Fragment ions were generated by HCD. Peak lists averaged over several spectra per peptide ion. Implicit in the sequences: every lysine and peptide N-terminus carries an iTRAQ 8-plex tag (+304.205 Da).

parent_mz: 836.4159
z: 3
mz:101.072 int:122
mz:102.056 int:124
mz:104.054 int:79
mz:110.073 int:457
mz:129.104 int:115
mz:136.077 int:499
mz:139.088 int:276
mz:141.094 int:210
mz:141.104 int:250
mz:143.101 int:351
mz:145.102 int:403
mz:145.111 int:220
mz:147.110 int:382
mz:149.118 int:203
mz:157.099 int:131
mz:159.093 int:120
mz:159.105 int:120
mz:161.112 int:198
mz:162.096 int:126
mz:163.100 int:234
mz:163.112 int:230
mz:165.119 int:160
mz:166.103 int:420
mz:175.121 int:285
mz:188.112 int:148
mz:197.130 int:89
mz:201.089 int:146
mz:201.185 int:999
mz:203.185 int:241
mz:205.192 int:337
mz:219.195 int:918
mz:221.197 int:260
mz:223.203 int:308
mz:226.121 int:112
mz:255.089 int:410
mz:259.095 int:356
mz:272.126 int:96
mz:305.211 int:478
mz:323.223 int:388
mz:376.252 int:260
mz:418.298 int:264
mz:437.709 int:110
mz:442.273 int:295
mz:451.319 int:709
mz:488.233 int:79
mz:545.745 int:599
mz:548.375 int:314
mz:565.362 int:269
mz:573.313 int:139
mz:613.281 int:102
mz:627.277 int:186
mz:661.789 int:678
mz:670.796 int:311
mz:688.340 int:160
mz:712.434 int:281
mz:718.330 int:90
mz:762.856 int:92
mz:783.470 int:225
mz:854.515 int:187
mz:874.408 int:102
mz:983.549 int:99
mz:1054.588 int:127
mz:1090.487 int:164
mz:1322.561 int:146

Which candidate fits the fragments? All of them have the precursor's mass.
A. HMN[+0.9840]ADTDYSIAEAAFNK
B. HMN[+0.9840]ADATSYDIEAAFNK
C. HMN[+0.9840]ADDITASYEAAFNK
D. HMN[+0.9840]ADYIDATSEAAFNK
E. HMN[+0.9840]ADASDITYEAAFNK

The answer is A, HMN[+0.9840]ADTDYSIAEAAFNK. Matched b and y ion counts: 18 for A, 12 for B, 12 for C, 12 for D and 12 for E.

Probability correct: 0.99
Marked peaks: 102.056 = immonium E | 104.054 = immonium M | 110.073 = immonium H | 136.077 = immonium Y | 272.126 = AEA internal | 305.211 = tag ion | 437.709 = b5++ | 442.273 = b1 | 451.319 = y1 | 488.233 = b6++ | 545.745 = b7++ | 565.362 = y2 | 573.313 = b2 | 627.277 = b8++ | 661.789 = b9-H2O++ | 670.796 = b9++ | 688.340 = b3 | 712.434 = y3 | 718.330 = b10-H2O++ | 762.856 = b11++ | 783.470 = y4 | 854.515 = y5 | 874.408 = b5 | 983.549 = y6 | 1054.588 = y7 | 1090.487 = b7 | 1322.561 = b9-H2O